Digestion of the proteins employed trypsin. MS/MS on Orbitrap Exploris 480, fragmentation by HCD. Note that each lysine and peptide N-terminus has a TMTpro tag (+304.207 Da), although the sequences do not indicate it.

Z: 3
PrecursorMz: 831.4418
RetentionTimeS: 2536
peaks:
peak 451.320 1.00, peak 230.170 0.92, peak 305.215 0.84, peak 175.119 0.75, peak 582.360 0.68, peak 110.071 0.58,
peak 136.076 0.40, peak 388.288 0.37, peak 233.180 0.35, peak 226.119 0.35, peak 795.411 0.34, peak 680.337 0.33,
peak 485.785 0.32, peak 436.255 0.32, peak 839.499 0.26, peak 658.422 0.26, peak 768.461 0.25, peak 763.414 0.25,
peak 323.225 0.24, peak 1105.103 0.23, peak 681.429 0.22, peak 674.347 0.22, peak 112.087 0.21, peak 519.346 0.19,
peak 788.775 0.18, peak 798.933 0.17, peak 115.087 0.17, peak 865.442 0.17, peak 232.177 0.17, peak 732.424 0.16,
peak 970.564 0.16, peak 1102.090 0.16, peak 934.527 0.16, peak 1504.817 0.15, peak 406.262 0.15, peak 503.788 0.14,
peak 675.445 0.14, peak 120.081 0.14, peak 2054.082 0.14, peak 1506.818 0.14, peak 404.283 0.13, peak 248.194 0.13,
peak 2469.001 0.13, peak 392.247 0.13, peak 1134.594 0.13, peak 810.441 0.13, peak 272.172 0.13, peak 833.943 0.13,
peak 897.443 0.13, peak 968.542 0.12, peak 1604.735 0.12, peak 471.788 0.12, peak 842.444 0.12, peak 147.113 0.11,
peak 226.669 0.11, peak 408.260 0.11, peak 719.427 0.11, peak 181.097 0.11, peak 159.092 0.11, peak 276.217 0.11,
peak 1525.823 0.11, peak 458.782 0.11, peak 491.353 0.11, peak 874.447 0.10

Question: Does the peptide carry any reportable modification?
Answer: Yes. Present: oxidation on M5 and oxidation on M7.

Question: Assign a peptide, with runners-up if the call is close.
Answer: TIRPM(ox)DM(ox)ETIEASVMK - 99%

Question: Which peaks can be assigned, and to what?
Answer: 112.087 -> imm R-NH3, 305.215 -> intact tag, 406.262 -> b1, 451.320 -> y1, 491.353 -> a2, 519.346 -> b2, 582.360 -> y2, 658.422 -> b3-NH3, 675.445 -> b3, 681.429 -> y3, 768.461 -> y4, 839.499 -> y5, 897.443 -> b13-H2O^2, 968.542 -> y6, 970.564 -> b6-CH4SO

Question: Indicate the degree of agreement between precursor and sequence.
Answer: Calculated m/z: 831.4400; error: +2.2 ppm.

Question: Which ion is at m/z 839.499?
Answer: Peak at m/z 839.499, assigned y5: the last 5 residues (ASVMK), charge 1+.

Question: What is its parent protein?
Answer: Pyruvate dehydrogenase E1 component subunit beta, mitochondrial (PDHB, P11177), residues 270 to 285.